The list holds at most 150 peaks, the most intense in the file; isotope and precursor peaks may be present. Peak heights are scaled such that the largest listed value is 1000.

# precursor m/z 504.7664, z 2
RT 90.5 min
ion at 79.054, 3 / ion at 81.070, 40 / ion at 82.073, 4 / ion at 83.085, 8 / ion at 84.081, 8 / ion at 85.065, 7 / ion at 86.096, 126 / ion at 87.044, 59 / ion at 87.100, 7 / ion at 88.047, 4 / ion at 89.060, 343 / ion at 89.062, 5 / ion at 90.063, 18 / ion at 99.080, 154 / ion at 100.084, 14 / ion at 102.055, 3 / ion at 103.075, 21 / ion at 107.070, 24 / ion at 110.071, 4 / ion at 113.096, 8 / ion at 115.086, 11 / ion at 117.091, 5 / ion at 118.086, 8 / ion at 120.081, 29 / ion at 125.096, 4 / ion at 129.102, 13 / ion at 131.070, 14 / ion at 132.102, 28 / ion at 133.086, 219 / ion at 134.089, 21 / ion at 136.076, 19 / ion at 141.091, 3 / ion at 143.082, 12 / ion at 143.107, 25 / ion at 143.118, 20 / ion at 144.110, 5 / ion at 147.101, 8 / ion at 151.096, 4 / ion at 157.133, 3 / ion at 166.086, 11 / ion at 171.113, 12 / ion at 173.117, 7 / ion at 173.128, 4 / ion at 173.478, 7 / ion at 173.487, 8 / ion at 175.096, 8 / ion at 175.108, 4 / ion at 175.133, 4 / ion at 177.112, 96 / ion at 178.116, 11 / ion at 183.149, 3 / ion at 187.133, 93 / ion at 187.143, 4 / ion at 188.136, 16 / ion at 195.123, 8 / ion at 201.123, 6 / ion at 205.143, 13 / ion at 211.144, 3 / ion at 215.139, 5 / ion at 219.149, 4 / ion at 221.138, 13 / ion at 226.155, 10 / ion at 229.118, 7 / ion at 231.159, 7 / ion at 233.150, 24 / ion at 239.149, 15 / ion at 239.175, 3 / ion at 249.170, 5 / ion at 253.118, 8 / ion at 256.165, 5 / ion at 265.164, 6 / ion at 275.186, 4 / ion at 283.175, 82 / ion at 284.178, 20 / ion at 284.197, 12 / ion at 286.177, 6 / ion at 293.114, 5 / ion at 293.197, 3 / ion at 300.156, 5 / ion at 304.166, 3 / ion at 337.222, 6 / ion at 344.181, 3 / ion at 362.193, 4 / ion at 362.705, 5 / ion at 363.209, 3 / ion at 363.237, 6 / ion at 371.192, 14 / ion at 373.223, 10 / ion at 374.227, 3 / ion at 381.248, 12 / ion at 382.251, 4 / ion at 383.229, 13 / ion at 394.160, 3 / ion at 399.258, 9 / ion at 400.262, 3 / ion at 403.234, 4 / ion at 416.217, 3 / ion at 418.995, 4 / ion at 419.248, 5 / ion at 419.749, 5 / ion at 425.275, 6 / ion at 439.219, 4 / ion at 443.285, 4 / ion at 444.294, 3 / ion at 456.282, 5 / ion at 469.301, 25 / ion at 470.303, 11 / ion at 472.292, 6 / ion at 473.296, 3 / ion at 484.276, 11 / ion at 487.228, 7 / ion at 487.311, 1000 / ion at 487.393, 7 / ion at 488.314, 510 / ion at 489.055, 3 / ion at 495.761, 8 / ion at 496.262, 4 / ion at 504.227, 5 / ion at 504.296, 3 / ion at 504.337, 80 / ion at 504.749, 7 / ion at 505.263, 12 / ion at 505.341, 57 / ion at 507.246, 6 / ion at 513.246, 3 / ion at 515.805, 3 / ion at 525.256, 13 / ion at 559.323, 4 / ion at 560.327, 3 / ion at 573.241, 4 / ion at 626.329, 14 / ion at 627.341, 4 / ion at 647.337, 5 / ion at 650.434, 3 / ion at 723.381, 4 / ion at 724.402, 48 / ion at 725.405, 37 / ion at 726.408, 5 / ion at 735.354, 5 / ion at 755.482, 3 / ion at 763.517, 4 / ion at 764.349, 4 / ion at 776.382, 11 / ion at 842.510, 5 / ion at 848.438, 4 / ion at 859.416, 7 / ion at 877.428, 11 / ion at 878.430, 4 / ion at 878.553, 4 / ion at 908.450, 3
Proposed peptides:
1) AALDIYETL 85%
Modifications: none
Calculated monoisotopic mass: 1007.5175 Da
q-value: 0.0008
Protein: E3 ubiquitin-protein ligase Itchy homolog (ITCH, Q96J02)
Residues: 98-106
Measured neutral mass: 1007.518 Da
Order not fixed by the main ion series: none
Peak annotations: [(86.096, "immonium L/I"), (87.100, "immonium L/I M+1"), (102.055, "immonium E"), (115.086, "a(2)"), (132.102, "y(1)"), (136.076, "immonium Y"), (143.082, "b(2)"), (215.139, "y(2)-H2O"), (233.150, "y(2)"), (256.165, "b(3)"), (344.181, "y(3)-H2O"), (362.193, "y(3)"), (371.192, "b(4)"), (456.282, "a(5)"), (484.276, "b(5)"), (495.761, "p-H2O 2+"), (496.262, "p-H2O 2+ M+1"), (507.246, "y(4)-H2O"), (525.256, "y(4)"), (647.337, "b(6)"), (735.354, "y(6)-H2O"), (776.382, "b(7)"), (848.438, "y(7)-H2O"), (859.416, "b(8)-H2O"), (877.428, "b(8)"), (878.430, "b(8) M+1")]
Likely co-fragmented peptide: GLIPKFVSF/2 at m/z 504.30, with y(1) 166.086, b(2) 171.113, y(2) 253.118, b(3) 284.197, b(4) 381.248, y(6) 724.402, b(7) 755.482, b(8) 842.510

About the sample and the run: The sample derives from Homo sapiens. Sample details: run type: fraction series; strain: SK-N-MC expressing HLA-A*02:01; material: cells; health: Ewing sarcoma; treatment: interferon gamma; dose: 100 IU/mL; time: 24 h; extract: HLA class I peptides (bb7.2 immunoprecipitation); fraction: 6. The peptides were not produced by a protease digestion step. Acquisition details: instrument Orbitrap Fusion, fragmentation HCD.